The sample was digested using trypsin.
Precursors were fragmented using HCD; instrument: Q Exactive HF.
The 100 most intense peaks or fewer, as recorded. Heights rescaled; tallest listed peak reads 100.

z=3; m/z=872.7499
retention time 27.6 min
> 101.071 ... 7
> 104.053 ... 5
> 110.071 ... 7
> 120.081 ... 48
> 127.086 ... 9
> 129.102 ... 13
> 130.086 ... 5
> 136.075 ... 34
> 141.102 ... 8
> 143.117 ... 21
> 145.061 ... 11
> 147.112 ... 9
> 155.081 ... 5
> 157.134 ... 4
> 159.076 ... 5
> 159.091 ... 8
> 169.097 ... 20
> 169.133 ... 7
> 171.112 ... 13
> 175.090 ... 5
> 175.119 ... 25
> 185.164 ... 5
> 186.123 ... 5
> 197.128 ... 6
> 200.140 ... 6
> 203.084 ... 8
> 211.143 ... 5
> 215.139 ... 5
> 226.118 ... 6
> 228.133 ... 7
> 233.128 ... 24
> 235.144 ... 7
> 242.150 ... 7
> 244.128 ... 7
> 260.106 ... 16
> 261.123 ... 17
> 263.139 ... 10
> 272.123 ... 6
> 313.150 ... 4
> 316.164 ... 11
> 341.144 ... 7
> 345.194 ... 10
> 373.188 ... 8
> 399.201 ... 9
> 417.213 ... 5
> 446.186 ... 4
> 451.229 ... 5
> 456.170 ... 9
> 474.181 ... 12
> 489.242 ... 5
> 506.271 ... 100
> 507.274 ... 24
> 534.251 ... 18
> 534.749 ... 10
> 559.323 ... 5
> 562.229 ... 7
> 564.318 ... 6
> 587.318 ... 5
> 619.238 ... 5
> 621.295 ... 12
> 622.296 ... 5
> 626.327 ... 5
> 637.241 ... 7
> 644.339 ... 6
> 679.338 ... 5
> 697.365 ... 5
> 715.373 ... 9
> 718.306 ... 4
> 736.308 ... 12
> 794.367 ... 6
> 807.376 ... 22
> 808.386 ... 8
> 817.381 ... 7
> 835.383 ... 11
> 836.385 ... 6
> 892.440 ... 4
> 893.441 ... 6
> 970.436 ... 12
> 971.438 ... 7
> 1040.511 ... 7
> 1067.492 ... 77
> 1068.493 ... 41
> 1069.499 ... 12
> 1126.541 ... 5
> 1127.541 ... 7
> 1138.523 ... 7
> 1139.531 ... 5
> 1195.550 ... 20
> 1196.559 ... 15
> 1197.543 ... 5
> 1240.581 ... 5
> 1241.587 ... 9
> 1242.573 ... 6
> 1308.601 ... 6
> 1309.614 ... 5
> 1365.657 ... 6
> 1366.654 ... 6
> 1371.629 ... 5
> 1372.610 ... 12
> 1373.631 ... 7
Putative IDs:
1. DSN[+0.9840]GVYVVPAFTGLGAPYWDPYAR (good, 95%)
Chemical formula: C123H170N28O36 | Calculated monoisotopic mass: 2615.2333 Da | Bonds covered: 14 of 23
Ion assignments:
506.271,y4
1067.492,y8
120.081,imm(F)
1068.493,y8 13C
136.075,imm(Y)
175.119,y1
233.128,int. PY-CO
507.274,y4 13C
807.376,y6
143.117,int. GL-CO
1195.550,y10
169.097,int. PA
534.251,y8²⁺
261.123,int. PY
1196.559,y10 13C
171.112,int. GL
1069.499,y8 13C2
474.181,b5
970.436,y7
736.308,b7
621.295,y5
835.383,b8
316.164,int. PAF
534.749,y8²⁺ 13C
263.139,int. VY
456.170,b5-H2O
808.386,y6 13C
141.102,int. PA-CO
159.091,imm(W)
228.133,int. GLG
562.229,int. PYWD
235.144,int. VY-CO
169.133,int. VP-CO
817.381,b8-H2O
637.241,b6
242.150,int. LGA
971.438,y7 13C
1138.523,y9
836.385,b8 13C
226.118,int. GAP
1308.601,b13
272.123,int. N[+0.9840]GV
197.128,int. VP
1366.654,y12 13C
1365.657,y12
489.242,y4-NH3
587.318,int. PAFTGL
159.076,int. TG
622.296,y5 13C
1139.531,y9 13C
417.213,int. PAFT
1309.614,b13 13C
619.238,b6-H2O
718.306,b7-H2O
446.186,a5